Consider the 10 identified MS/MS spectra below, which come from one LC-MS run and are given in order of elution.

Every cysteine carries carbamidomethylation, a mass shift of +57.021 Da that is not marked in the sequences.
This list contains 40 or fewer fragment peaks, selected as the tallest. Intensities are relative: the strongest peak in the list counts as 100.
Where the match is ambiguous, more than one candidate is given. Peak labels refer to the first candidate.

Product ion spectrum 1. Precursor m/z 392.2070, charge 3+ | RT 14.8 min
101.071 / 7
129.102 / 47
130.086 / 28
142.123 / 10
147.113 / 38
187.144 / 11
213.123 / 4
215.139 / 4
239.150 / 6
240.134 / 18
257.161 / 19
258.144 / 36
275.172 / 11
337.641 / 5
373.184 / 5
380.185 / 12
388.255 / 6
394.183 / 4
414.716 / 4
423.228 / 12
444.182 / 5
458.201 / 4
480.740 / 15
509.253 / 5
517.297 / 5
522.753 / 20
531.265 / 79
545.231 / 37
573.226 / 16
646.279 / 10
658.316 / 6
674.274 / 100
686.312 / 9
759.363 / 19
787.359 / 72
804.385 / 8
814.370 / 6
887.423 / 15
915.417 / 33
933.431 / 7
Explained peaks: [(101.071, "immonium Q"), (129.102, "y1-H2O"), (130.086, "y1-NH3"), (147.113, "y1"), (187.144, "a2"), (215.139, "b2"), (257.161, "y2-H2O"), (258.144, "y2-NH3"), (275.172, "y2"), (373.184, "internal TDR"), (388.255, "y3"), (394.183, "b7^2"), (414.716, "y7-NH3^2"), (423.228, "y7^2"), (444.182, "internal DRGD"), (458.201, "internal RGDE"), (480.740, "y8^2"), (517.297, "y4"), (522.753, "y9-NH3^2"), (531.265, "y9^2"), (658.316, "b6"), (759.363, "a7"), (787.359, "b7")]
Interpretation: ITDRGDELQK
ID confidence: 99%

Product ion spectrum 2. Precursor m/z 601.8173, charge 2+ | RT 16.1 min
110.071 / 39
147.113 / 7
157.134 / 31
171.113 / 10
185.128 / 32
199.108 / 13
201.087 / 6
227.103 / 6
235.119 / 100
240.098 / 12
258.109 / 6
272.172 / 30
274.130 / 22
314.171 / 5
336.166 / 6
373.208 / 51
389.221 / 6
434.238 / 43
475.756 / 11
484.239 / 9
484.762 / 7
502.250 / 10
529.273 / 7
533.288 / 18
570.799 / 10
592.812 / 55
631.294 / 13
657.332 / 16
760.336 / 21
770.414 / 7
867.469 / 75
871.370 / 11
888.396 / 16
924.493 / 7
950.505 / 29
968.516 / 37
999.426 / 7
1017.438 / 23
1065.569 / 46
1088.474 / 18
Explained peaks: [(110.071, "immonium H"), (171.113, "internal PT-CO"), (199.108, "internal PT"), (227.103, "internal EP"), (235.119, "b2"), (240.098, "internal QE-H2O"), (258.109, "internal QE"), (272.172, "y2"), (336.166, "b3"), (434.238, "y7^2"), (475.756, "y8-H2O^2"), (484.762, "y8^2"), (529.273, "y4"), (533.288, "y9^2"), (592.812, "prec-H2O^2"), (657.332, "y5"), (770.414, "y6"), (867.469, "y7"), (950.505, "y8-H2O"), (968.516, "y8"), (1065.569, "y9")]
Interpretation: HPTPLQQEPR
ID confidence: 99%

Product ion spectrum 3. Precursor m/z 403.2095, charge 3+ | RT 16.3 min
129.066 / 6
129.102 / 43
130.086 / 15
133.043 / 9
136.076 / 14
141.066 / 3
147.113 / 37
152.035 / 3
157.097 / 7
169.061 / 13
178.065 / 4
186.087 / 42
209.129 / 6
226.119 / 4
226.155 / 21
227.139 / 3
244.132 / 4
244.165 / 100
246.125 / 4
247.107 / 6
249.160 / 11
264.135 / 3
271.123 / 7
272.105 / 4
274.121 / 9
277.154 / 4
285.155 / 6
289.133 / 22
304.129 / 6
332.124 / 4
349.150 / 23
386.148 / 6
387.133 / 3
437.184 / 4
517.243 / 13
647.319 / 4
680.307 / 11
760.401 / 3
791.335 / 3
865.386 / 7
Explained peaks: [(129.102, "a2"), (130.086, "y1-NH3"), (133.043, "immonium C(cam)"), (136.076, "immonium Y"), (147.113, "y1"), (157.097, "b2"), (186.087, "internal GQ"), (226.155, "y2-H2O"), (227.139, "y2-NH3"), (244.165, "y2"), (246.125, "internal IC-CO"), (249.160, "internal YI-CO"), (274.121, "internal IC"), (277.154, "internal YI"), (285.155, "b3"), (289.133, "internal CK"), (349.150, "internal GQY"), (437.184, "internal YIC"), (517.243, "internal ICKD"), (647.319, "y5"), (760.401, "y6")]
Interpretation: VGQYICKDPK
ID confidence: 99%

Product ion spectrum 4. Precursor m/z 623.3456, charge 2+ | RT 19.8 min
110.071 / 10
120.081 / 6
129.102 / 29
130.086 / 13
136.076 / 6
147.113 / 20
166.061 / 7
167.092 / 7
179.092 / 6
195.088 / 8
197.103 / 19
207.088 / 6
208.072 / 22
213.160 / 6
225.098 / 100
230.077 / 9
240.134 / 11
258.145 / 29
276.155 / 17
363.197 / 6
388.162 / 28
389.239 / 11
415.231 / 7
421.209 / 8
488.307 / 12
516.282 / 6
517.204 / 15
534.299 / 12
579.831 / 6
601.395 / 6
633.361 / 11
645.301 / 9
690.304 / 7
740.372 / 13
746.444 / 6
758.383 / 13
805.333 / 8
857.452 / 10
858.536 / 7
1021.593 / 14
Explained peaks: [(110.071, "immonium H"), (129.102, "y1-H2O"), (130.086, "y1-NH3"), (136.076, "immonium Y"), (147.113, "y1"), (197.103, "a2"), (207.088, "b2-H2O"), (213.160, "internal IV"), (225.098, "b2"), (258.145, "y2-H2O"), (276.155, "y2"), (388.162, "b3"), (389.239, "y3"), (421.209, "internal YEK"), (488.307, "y4"), (517.204, "b4"), (579.831, "y9^2"), (601.395, "y5"), (645.301, "b5"), (740.372, "b6-H2O"), (758.383, "b6"), (857.452, "b7"), (858.536, "y7"), (1021.593, "y8")]
Interpretation: SHYEKIVIEK
ID confidence: 99%

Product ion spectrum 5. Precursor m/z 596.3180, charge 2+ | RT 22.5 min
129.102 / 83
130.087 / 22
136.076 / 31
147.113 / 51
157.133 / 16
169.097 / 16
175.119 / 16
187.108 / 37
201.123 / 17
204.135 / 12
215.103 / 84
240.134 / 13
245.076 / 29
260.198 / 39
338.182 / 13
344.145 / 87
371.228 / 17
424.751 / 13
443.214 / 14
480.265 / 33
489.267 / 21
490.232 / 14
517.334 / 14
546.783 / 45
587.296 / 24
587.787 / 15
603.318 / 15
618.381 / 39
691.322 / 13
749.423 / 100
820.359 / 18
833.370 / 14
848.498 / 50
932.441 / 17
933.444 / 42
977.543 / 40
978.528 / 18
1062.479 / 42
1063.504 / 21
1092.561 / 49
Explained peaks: [(129.102, "y1-H2O"), (130.087, "y1-NH3"), (147.113, "y1"), (187.108, "a2"), (215.103, "b2"), (245.076, "internal DE"), (260.198, "y2"), (344.145, "b3"), (371.228, "y3-H2O"), (424.751, "y7^2"), (443.214, "b4"), (480.265, "y8-H2O^2"), (489.267, "y8^2"), (490.232, "internal MTKE"), (517.334, "y4"), (546.783, "y9^2"), (618.381, "y5"), (749.423, "y6"), (848.498, "y7"), (932.441, "b8"), (1092.561, "y9")]
Interpretation: VDEVMTKEIK
ID confidence: 99%

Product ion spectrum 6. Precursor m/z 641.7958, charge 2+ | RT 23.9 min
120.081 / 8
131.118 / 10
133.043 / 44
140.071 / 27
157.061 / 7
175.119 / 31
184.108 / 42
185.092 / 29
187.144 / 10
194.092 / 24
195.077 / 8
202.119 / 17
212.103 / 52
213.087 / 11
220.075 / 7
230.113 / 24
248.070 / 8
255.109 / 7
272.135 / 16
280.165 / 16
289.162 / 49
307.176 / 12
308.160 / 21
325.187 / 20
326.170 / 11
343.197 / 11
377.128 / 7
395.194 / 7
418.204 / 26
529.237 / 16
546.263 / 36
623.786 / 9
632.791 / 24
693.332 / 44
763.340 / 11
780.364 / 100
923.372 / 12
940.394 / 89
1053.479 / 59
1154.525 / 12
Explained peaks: [(120.081, "immonium F"), (133.043, "immonium C(cam)"), (175.119, "y1"), (202.119, "a2"), (212.103, "b2-H2O"), (213.087, "b2-NH3"), (220.075, "internal CS-CO"), (230.113, "b2"), (248.070, "internal CS"), (272.135, "y2-NH3"), (289.162, "y2"), (325.187, "b3-H2O"), (326.170, "b3-NH3"), (343.197, "b3"), (418.204, "y3"), (529.237, "y4-NH3"), (546.263, "y4"), (632.791, "prec-H2O^2"), (693.332, "y5"), (763.340, "y6-NH3"), (780.364, "y6"), (923.372, "y7-NH3"), (940.394, "y7"), (1053.479, "y8"), (1154.525, "y9")]
Interpretation: QTLCSFQENR
ID confidence: 99%

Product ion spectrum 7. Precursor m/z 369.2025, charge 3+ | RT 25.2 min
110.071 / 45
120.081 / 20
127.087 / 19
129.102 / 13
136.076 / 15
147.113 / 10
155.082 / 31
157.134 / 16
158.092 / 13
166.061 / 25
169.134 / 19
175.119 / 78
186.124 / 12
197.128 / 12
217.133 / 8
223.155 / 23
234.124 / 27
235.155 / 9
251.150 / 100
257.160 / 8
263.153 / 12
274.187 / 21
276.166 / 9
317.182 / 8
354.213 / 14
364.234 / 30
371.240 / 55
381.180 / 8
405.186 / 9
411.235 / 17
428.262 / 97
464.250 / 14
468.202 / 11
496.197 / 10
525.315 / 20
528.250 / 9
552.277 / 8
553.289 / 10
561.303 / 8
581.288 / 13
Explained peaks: [(110.071, "immonium H"), (127.087, "internal GP-CO"), (155.082, "internal GP"), (158.092, "y1-NH3"), (169.134, "internal PV-CO"), (175.119, "y1"), (186.124, "y3^2"), (197.128, "internal PV"), (223.155, "a2"), (251.150, "b2"), (257.160, "y2-NH3"), (274.187, "y2"), (354.213, "y3-NH3"), (364.234, "b3"), (371.240, "y3"), (411.235, "y4-NH3"), (428.262, "y4"), (468.202, "internal HLCG"), (525.315, "y5"), (553.289, "a5"), (581.288, "b5")]
Interpretation: LHLCGPGPVR
ID confidence: 99%

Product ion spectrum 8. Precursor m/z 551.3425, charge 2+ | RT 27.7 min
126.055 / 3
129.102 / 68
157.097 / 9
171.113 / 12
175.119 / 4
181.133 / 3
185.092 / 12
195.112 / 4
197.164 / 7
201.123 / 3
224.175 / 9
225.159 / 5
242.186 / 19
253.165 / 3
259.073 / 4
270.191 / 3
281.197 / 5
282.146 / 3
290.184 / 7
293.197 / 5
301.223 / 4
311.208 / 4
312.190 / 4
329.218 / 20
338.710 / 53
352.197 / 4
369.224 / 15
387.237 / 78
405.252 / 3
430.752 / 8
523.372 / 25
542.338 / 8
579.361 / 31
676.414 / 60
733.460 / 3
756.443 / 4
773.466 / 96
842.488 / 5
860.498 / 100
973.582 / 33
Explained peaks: [(157.097, "internal SP-CO"), (175.119, "y1"), (185.092, "internal SP"), (195.112, "internal PP"), (201.123, "internal LS"), (224.175, "b2-H2O"), (225.159, "b2-NH3"), (242.186, "b2"), (282.146, "internal SPP"), (290.184, "y5^2"), (301.223, "a3"), (311.208, "b3-H2O"), (312.190, "b3-NH3"), (329.218, "b3"), (338.710, "y6^2"), (352.197, "y3-NH3"), (369.224, "y3"), (387.237, "y7^2"), (405.252, "internal PPPL"), (430.752, "y8^2"), (542.338, "prec-H2O^2"), (579.361, "y5"), (676.414, "y6"), (733.460, "b7"), (756.443, "y7-NH3"), (773.466, "y7"), (842.488, "y8-H2O"), (860.498, "y8"), (973.582, "y9")]
Interpretation: KLSPPPLPPR
ID confidence: 99%

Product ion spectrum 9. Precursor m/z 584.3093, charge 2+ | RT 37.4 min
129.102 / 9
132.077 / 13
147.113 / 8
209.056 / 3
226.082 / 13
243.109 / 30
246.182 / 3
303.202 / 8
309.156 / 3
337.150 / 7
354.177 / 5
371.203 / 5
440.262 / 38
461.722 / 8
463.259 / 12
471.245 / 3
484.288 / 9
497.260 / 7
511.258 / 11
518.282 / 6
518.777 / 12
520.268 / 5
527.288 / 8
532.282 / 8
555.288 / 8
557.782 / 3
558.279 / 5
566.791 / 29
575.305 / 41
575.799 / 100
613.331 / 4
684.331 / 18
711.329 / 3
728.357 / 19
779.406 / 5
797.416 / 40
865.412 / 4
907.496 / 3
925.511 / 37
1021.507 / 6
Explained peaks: [(129.102, "y1-H2O"), (147.113, "y1"), (226.082, "b2-NH3"), (243.109, "b2"), (246.182, "y2"), (303.202, "y3"), (354.177, "b3-NH3"), (371.203, "b3"), (440.262, "y4"), (461.722, "b8^2"), (463.259, "y8^2"), (484.288, "b4"), (511.258, "b9^2"), (518.282, "y9-H2O^2"), (518.777, "y9-NH3^2"), (527.288, "y9^2"), (555.288, "y5"), (575.305, "prec-H2O^2"), (575.799, "prec-NH3^2"), (613.331, "b5"), (684.331, "y6"), (711.329, "b6-NH3"), (728.357, "b6"), (779.406, "y7-H2O"), (797.416, "y7"), (865.412, "b7"), (907.496, "y8-H2O"), (925.511, "y8"), (1021.507, "b9")]
Interpretation: NQKLEDHGVK
ID confidence: 99%

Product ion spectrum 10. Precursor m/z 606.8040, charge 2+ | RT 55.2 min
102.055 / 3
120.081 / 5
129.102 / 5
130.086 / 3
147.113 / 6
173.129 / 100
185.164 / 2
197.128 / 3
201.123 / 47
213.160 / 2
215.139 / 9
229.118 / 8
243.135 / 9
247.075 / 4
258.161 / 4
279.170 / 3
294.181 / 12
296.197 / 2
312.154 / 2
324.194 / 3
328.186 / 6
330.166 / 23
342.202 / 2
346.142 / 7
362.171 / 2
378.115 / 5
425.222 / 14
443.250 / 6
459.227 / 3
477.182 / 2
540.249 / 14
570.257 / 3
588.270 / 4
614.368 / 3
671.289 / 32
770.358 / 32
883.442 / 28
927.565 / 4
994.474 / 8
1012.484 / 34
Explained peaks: [(102.055, "immonium E"), (120.081, "immonium F"), (129.102, "y1-H2O"), (130.086, "y1-NH3"), (147.113, "y1"), (173.129, "a2"), (185.164, "internal LV-CO"), (201.123, "b2"), (213.160, "internal LV"), (215.139, "internal LE-CO"), (243.135, "internal LE"), (247.075, "internal MD"), (294.181, "y2"), (312.154, "b3-H2O"), (324.194, "internal ELV-H2O"), (330.166, "b3"), (342.202, "internal ELV"), (346.142, "internal VMD"), (378.115, "internal MDM"), (425.222, "y3"), (443.250, "b4"), (459.227, "internal LVMD"), (477.182, "internal VMDM"), (540.249, "y4"), (671.289, "y5"), (770.358, "y6"), (883.442, "y7"), (994.474, "y8-H2O"), (1012.484, "y8")]
Interpretation: SLELVMDMFK
ID confidence: 99%

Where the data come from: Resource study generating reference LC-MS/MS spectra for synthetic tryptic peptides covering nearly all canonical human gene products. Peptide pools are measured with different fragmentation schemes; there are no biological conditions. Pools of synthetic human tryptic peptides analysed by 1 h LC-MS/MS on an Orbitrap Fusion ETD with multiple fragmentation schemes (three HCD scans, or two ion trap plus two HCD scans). Fragmentation by HCD. No biological sample was used; the peptides were synthesised.